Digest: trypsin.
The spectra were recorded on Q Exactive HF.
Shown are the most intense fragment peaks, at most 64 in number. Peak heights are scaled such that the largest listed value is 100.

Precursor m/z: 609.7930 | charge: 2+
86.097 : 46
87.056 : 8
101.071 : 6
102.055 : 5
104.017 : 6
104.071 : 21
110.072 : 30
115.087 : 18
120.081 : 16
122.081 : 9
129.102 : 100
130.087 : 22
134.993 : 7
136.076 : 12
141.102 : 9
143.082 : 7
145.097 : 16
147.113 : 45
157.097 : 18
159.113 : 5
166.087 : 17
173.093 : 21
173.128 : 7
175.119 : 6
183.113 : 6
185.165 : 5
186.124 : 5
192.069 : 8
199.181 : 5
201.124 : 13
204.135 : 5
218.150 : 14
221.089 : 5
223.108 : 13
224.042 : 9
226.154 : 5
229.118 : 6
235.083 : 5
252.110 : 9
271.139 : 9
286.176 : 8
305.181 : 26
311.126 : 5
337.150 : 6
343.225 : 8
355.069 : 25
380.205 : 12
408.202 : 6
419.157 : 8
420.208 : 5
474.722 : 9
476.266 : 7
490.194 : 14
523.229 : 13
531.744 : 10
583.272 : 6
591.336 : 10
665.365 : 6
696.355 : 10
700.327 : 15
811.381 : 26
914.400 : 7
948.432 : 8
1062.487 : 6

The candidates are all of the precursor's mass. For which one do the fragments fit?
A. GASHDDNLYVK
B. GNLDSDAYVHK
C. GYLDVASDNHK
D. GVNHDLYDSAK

It is D, GVNHDLYDSAK. Totals of matched b and y ions: 1 for A, 1 for B, 2 for C and 16 for D.

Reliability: confident
Labelled peaks:
Imm-L/I: 86.097
Imm-N: 87.056
Imm-H: 110.072
a2: 129.102
y1-NH3: 130.087
Imm-Y: 136.076
y1: 147.113
b2: 157.097
y2-NH3: 201.124
y2: 218.150
internal-DL: 229.118
internal-NH: 252.110
b3: 271.139
y3: 305.181
a4: 380.205
b4: 408.202
y4: 420.208
y8++: 474.722
b5: 523.229
y9++: 531.744
y5: 583.272
y6: 696.355
y7: 811.381
b8: 914.400
y8: 948.432
y9: 1062.487